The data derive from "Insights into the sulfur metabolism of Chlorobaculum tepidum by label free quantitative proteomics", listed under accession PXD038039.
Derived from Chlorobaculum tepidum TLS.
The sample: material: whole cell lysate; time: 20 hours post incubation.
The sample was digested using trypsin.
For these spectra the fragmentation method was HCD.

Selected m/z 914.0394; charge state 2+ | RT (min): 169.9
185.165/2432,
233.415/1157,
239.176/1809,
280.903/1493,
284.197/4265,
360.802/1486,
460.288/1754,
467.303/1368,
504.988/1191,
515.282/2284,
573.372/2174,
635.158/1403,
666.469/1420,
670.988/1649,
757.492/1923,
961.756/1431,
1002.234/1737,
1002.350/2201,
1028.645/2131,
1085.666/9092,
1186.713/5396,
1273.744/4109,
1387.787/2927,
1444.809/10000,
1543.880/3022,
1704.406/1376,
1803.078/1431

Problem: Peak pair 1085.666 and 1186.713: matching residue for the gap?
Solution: Delta = 101.047; match: threonine (T) (residue mass 101.048).

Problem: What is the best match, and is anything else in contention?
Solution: {"AVIVGNSTGGTLALLTALR": "99%"}

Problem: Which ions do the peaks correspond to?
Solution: b3 284.20, y4 460.29, y5 573.37, y7 757.49, y10 1028.65, y11 1085.67, y12 1186.71, y13 1273.74, y14 1387.79, y15 1444.81, y16 1543.88